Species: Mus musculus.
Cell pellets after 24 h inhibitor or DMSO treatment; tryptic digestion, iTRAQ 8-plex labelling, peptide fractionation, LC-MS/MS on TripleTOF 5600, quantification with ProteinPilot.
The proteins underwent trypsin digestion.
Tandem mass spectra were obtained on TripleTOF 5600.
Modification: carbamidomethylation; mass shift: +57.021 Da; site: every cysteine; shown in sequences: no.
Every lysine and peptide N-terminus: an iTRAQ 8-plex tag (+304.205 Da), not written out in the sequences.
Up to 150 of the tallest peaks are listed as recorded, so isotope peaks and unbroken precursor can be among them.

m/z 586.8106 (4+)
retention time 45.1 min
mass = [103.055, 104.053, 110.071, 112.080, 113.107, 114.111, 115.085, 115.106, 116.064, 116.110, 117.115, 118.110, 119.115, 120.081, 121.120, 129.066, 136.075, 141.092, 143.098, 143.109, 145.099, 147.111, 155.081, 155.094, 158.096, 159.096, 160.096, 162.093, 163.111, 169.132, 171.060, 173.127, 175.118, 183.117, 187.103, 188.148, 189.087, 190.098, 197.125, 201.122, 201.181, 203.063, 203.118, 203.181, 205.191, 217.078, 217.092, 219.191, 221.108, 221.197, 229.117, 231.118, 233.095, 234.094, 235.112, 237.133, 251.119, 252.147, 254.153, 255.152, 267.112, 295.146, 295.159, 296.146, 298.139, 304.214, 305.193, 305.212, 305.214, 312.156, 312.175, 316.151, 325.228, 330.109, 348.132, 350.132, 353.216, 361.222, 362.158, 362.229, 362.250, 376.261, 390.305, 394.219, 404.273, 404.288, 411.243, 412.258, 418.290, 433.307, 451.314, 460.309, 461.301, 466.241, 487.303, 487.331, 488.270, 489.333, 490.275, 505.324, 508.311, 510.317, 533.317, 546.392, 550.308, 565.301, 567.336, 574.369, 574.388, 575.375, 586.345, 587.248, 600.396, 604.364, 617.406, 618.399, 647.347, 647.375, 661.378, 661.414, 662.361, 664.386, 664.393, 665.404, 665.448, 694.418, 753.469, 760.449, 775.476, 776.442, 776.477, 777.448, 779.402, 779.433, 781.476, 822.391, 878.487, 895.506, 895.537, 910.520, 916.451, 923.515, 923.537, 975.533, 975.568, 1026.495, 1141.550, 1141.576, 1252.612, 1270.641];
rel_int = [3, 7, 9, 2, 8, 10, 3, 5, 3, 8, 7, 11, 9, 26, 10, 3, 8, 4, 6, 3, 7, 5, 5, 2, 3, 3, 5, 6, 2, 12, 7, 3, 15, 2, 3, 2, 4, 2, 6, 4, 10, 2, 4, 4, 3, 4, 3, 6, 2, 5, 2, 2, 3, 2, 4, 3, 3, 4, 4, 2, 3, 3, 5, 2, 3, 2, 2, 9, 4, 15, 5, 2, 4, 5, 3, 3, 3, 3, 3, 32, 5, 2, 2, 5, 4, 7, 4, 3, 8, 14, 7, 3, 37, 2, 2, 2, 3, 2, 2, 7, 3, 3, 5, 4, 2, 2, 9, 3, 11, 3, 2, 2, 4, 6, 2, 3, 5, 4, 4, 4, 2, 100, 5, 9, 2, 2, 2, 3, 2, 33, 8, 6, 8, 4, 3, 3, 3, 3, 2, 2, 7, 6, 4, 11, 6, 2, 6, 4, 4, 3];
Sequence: GVLSDFMTDVPVDPGVVHR
Match probability: 99%
Modifications: only the fixed ones
Chemical formula: C97[13C]7H166N27[15N]O31S
Calculated monoisotopic mass: 2343.2200 Da
Precursor mass error: -2.8 ppm
Matched intensity: 53%
Bond coverage: 16 of 18
Taxon: Mus musculus
Neutral mass: 2343.213 Da
Residues the ladder does not order: M7-D9
Peaks accounted for: 104.05 (immonium M) | 110.07 (immonium H) | 113.11 (reporter ion) | 114.11 (reporter ion) | 115.11 (reporter ion) | 116.11 (reporter ion) | 117.12 (reporter ion) | 118.11 (reporter ion) | 119.12 (reporter ion) | 121.12 (reporter ion) | 155.08 (PG internal) | 173.13 (LS-CO internal) | 175.12 (y1) | 201.12 (LS internal) | 233.10 (MT internal) | 237.13 (VH internal) | 295.15 (y2-NH3) | 298.14 (LSD-H2O internal) | 305.21 (intact tag) | 312.16 (DVP internal) | 312.18 (y2) | 316.15 (LSD internal) | 350.13 (SDF internal) | 353.22 (PGVV internal) | 362.23 (b1) | 394.22 (y3-NH3) | 411.24 (y3) | 433.31 (a2) | 461.30 (b2) | 488.27 (y9²⁺) | 490.28 (PGVVH internal) | 510.32 (y4) | 546.39 (a3) | 550.31 (y5-NH3) | 567.34 (y5) | 574.39 (b3) | 647.35 (y6-NH3) | 661.41 (b4) | 664.39 (y6) | 776.44 (b5) | 777.45 (b5 13C) | 779.40 (y7) | 878.49 (y8) | 923.52 (b6) | 975.53 (y9) | 1252.61 (b9-H2O) | 1270.64 (b9)